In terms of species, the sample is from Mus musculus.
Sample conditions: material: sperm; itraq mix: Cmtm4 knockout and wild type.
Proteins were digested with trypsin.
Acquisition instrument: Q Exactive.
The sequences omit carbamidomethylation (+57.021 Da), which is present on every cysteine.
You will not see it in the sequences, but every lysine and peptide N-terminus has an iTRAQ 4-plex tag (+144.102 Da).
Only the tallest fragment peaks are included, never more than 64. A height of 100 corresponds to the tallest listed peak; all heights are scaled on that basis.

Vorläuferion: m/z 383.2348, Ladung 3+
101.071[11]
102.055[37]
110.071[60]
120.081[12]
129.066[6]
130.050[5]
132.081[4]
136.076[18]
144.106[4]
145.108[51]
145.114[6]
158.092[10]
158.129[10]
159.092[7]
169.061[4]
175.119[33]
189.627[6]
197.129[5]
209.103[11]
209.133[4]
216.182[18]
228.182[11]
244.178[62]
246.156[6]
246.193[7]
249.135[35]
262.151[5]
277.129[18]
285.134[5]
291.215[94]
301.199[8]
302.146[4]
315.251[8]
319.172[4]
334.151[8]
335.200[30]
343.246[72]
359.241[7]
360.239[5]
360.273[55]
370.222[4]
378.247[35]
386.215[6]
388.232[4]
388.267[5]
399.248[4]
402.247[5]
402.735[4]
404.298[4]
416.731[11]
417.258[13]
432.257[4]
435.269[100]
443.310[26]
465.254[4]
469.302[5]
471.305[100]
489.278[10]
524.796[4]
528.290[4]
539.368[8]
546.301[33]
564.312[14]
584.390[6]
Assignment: VVQLEGSK
Confidence: 0.99
Modifications: only the fixed ones; Molecular formula: C45[13C]6H90N12[15N]2O15; Theoretical neutral mass: 1146.6852 Da; Mass error: -2.3 ppm; Taxon: Mus musculus; Neutral mass: 1146.683 Da
Peak identities:
ion	m/z
b3	471.305
y3	435.269
y1	291.215
b2	343.246
b1	244.178
intact tag	145.108
Imm-E	102.055
y2	378.247
y4-H2O	546.301
a3	443.310
a1	216.182
y4	564.312
y3-H2O	417.258
Imm-Q	101.071
a2	315.251
y2++	189.627
b4	584.390
y2-H2O	360.239
y3-H2O++	209.133